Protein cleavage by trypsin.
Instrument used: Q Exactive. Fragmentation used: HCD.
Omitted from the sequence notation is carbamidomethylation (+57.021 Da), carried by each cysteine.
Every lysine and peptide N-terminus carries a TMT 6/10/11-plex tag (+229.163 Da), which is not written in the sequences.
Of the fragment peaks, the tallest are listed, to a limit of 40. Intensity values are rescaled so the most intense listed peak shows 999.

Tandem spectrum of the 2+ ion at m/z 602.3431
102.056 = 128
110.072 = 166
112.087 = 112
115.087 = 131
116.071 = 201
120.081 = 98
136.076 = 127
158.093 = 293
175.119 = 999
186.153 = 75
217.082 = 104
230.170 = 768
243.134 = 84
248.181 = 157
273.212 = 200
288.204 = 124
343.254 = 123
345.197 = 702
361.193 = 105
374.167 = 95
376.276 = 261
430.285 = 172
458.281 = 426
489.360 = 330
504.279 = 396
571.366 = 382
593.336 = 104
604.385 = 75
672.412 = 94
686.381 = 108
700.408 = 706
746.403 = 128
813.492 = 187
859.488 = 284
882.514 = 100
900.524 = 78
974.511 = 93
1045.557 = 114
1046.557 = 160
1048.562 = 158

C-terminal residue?
R, that is, arginine.

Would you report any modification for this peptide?
No, none to report.

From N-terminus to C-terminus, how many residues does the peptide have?
A total of 8 residues.

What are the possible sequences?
{"DILELSER": "secure, 99%"}

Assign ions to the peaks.
y1 +R (175.119), y4 +LSE (504.279), y6 +LE (746.403), y7 +I (859.488), b1 +D (345.197), b2 +I (458.281), b3 +L (571.366), b4 +E (700.408), b5 +L (813.492), b6 +S (900.524), y1-NH3 (158.093), y3-NH3 (374.167), b6-H2O (882.514), a2 (430.285), a4 (672.412), prec-H2O++ (593.336), internal SE (217.082), internal LE (243.134), imm. E (102.056), imm. R-NH3 (112.087), tag ion (230.170)

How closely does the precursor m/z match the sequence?
Using the theoretical m/z of 602.3428, one obtains an error of +0.6 ppm.

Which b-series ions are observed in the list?
b1, b2, b3, b4, b5 and b6.